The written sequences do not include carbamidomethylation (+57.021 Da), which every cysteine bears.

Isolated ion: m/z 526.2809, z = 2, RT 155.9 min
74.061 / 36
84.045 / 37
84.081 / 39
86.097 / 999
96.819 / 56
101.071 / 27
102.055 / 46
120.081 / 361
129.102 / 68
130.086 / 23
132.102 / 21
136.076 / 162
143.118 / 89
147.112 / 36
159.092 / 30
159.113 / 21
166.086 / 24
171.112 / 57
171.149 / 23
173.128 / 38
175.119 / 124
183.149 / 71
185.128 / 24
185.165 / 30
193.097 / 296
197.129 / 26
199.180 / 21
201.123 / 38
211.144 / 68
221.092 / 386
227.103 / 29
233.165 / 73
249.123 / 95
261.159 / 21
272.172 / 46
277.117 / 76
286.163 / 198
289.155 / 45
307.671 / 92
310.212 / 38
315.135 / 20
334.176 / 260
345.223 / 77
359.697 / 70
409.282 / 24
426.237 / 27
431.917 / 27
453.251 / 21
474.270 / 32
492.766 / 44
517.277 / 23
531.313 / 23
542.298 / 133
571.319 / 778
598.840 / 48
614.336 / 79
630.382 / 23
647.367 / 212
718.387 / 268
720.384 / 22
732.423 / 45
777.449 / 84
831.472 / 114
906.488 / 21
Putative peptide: GYLFPEIGR
Probability: 99%
Alternatives: none found
Chemical formula: C50H74N12O13
Calculated mass: 1050.5498 Da
Share of listed intensity explained: 70%
Bonds covered: 6 of 8
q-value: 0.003
Specificity: one end was not made by the enzyme
Residues whose order the peaks leave open: G1-Y2, I7-G8
What each peak is: y1 at 175.12; y3 at 345.22; y4 at 474.27; y5 at 571.32; y5(2+) at 286.16; y6 at 718.39; y6(2+) at 359.70; y7 at 831.47; b2 at 221.09; b3 at 334.18; a2 at 193.10; parent-H2O(2+) at 517.28; internal IG-CO at 143.12; internal IG at 171.11; internal PE at 227.10; internal LF-CO at 233.17; internal LF at 261.16; immonium E-H2O at 84.05; immonium L/I at 86.10; immonium E at 102.06; immonium F at 120.08; immonium Y at 136.08

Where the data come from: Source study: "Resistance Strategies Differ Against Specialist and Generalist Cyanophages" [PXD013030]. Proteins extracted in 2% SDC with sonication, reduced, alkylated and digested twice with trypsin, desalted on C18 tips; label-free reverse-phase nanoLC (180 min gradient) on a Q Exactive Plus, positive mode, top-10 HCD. Cleaved with trypsin. Fragmentation: HCD.